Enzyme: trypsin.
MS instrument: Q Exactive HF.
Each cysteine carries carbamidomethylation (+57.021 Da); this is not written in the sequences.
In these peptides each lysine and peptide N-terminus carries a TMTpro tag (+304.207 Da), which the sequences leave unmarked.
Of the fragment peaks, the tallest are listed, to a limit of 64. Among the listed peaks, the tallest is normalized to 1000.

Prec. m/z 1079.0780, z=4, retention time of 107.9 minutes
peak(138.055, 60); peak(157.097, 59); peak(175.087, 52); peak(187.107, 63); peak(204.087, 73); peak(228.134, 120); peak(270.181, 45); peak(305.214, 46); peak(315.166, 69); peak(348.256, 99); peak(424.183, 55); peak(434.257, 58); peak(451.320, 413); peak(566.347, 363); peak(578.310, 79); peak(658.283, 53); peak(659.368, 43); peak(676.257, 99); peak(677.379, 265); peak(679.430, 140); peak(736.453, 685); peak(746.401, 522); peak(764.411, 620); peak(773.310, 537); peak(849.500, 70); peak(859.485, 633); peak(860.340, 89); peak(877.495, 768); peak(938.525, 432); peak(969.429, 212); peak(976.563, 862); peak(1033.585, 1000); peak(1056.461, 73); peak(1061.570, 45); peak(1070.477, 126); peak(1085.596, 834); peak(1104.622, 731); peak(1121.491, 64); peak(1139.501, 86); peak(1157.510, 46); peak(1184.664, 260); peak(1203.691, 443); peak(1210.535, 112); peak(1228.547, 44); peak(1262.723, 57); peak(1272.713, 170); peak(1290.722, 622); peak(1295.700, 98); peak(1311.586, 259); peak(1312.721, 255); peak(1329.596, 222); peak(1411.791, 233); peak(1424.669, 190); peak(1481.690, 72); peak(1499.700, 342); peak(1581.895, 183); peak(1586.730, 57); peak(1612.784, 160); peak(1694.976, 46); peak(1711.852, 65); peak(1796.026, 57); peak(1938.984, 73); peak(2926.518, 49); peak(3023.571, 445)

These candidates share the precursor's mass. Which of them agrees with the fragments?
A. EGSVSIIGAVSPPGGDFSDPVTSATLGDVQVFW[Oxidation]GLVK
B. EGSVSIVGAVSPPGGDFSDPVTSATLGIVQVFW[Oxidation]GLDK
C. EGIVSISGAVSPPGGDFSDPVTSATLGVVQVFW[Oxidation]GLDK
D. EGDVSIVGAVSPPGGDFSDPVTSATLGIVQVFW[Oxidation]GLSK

Option B: EGSVSIVGAVSPPGGDFSDPVTSATLGIVQVFW[Oxidation]GLDK. The matched b and y ions number 6 for A, 24 for B, 10 for C and 3 for D.

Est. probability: 0.90
Assigned peaks: int. VG 157.097, int. SV 187.107, int. VQ 228.134, int. IVG 270.181, tag ion 305.214, int. GAVS 315.166, int. PPGGD 424.183, b1 434.257, y1 451.320, y2 566.347, b3 578.310, b4-H2O 659.368, b4 677.379, y3 679.430, y4 736.453, b5-H2O 746.401, b5 764.411, a6 849.500, b6-H2O 859.485, b6 877.495, y5 938.525, b7 976.563, b8 1033.585, y6 1085.596, b9 1104.622, y7 1184.664, b10 1203.691, a11 1262.723, b11-H2O 1272.713, b11 1290.722, y8-NH3 1295.700, y8 1312.721, y9 1411.791, y11 1581.895, y12 1694.976, y13 1796.026, y25 2926.518, y26 3023.571